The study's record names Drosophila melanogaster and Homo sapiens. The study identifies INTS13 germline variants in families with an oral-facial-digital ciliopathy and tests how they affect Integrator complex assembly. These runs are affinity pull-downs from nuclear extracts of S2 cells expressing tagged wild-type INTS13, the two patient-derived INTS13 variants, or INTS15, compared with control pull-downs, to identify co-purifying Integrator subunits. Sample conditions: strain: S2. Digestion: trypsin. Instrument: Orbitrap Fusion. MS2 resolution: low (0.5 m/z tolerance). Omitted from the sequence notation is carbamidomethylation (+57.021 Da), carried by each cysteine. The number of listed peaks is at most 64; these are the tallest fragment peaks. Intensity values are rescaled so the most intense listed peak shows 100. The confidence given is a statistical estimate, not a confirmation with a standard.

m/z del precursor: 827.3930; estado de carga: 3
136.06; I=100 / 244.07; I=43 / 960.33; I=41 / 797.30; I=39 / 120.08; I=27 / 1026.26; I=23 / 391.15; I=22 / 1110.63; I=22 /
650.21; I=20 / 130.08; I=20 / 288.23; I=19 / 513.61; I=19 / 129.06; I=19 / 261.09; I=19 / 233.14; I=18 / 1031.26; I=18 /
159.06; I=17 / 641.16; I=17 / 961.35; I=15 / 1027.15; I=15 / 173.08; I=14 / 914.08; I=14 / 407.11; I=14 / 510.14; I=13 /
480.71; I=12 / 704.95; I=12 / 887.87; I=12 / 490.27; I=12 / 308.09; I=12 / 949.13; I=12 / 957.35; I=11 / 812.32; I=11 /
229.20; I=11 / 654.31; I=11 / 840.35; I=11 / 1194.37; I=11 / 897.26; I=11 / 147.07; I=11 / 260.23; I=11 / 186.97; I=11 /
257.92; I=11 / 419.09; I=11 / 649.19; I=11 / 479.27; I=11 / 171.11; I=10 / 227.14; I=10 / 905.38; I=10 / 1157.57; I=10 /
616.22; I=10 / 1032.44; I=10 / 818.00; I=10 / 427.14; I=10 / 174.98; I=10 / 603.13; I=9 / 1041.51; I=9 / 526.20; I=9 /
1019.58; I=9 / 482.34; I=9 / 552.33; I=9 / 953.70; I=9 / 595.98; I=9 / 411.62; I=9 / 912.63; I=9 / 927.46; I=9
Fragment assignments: {"120.08": "immonium F", "136.06": "immonium Y", "147.07": "y(1)", "159.06": "immonium W", "233.14": "a(2)", "244.07": "y(2)", "261.09": "b(2)", "391.15": "y(3)", "427.14": "a(4)", "480.71": "y(7)++", "490.27": "y(4)", "641.16": "b(6)", "650.21": "y(5)", "797.30": "y(6)", "812.32": "y(13)++", "960.33": "y(7)", "961.35": "y(7) isotope", "1031.26": "y(8)", "1032.44": "y(8) isotope", "1110.63": "y(19)++", "1157.57": "b(11)", "1194.37": "y(9)"}
Top hit: LFPPSVESGWGEYAYFCVFPK (prob. 99%)
Chemical formula: C121H162N24O31S | Calculated monoisotopic mass: 2479.1559 Da | Error: +0.5 ppm | Intensity explained: 50% | Bond coverage: 13 of 20 | Residues the ladder does not order: L1-F2, P3-V6, E7-S8, G9-G11